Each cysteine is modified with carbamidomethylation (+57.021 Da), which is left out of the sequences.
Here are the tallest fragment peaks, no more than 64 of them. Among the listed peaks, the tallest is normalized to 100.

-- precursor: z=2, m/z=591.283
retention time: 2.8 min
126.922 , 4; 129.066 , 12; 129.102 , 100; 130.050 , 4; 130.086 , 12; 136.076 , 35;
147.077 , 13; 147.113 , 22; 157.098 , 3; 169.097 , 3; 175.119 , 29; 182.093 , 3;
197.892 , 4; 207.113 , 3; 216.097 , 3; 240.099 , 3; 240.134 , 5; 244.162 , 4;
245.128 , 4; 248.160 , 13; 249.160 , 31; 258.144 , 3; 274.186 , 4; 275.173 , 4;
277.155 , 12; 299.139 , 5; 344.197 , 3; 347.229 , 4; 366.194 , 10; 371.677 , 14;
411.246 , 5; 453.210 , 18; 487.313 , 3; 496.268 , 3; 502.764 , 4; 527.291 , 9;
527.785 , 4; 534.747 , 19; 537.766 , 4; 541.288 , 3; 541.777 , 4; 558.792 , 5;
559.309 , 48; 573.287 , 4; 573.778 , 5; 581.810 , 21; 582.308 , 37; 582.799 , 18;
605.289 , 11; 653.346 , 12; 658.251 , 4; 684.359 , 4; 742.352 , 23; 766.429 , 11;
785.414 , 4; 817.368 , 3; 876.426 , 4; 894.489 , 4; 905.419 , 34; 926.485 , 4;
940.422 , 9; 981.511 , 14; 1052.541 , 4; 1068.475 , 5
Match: IYYHNNETK [0.99]
Modifications: none
Molecular formula: C53H76N14O17
Calculated monoisotopic mass: 1180.5513 Da
Share of listed intensity explained: 48%
Backbone bonds with an ion: 6 of 8
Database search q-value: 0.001
Protein: Pre-mRNA-processing factor 40-like A (PRPF40A, A0A2B4R022)
Location: 18-26
Precursor neutral mass: 1180.551 Da
Ion assignments: y1-H2O at 129.102, y1-NH3 at 130.086, immonium Y at 136.076, y1 at 147.113, y2 at 248.160, a2 at 249.160, b2 at 277.155, y6++ at 371.677, y7++ at 453.210, y8++ at 534.747, y5 at 605.289, y6 at 742.352, y7 at 905.419, y8 at 1068.475

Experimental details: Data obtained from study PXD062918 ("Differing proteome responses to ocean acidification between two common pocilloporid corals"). Sample: Stylophora pistillata. Conditions of this sample: material: whole body tissue; treatment: seawater pCO2 ~940 ppm; time: 62 days; medium: seawater at 28 C; method: Q Exactive HF, label-free. Proteolytic enzyme: trypsin. The spectra were recorded with HCD fragmentation.